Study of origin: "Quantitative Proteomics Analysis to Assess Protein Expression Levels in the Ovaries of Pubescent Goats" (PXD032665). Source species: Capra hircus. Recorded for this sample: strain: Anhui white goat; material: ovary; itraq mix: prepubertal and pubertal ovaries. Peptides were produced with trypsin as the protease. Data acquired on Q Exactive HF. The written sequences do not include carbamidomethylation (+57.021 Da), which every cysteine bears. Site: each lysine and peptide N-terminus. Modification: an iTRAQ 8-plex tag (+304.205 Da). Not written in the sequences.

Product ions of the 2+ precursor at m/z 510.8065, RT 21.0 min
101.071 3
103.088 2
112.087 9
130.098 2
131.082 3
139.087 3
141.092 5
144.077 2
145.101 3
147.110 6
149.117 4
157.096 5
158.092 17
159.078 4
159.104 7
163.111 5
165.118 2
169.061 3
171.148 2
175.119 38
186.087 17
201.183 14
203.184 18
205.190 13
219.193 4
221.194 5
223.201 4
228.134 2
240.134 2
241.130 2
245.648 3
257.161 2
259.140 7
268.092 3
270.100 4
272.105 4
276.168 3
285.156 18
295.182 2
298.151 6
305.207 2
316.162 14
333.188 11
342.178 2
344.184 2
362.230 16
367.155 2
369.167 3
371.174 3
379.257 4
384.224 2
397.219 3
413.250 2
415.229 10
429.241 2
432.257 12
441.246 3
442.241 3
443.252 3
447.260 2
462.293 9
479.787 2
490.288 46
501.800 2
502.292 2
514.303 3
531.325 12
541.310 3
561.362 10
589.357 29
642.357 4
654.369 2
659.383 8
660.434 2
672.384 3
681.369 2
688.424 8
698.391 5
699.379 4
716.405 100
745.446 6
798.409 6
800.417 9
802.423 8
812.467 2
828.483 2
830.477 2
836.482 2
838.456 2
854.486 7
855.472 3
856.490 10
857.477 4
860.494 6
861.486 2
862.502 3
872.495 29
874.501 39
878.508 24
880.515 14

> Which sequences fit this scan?
GQVVGTR
Est. probability: 99%
Other contenders: none close

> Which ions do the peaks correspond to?
| m/z | ion |
|---|---|
| 101.071 | immonium Q |
| 112.087 | immonium R-NH3 |
| 158.092 | y1-NH3 |
| 175.119 | y1 |
| 257.161 | y5-H2O++ |
| 259.140 | y2-NH3 |
| 276.168 | y2 |
| 316.162 | y3-NH3 |
| 333.188 | y3 |
| 362.230 | b1 |
| 384.224 | int QVVG |
| 415.229 | y4-NH3 |
| 432.257 | y4 |
| 462.293 | a2 |
| 490.288 | b2 |
| 501.800 | parent-H2O++ |
| 502.292 | parent-NH3++ |
| 514.303 | y5-NH3 |
| 531.325 | y5 |
| 561.362 | a3 |
| 589.357 | b3 |
| 642.357 | y6-NH3 |
| 659.383 | y6 |
| 660.434 | a4 |
| 688.424 | b4 |
| 745.446 | b5 |
| 828.483 | b6-H2O |

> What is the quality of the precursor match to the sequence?
The computed m/z is 510.8088; the error is therefore -4.5 ppm.

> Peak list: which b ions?
b1, b2, b3, b4 and b5.

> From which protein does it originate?
Uncharacterized protein (A0A8C2R5Z9), residues 64 to 70; the same sequence is also encoded elsewhere (other genes: 5).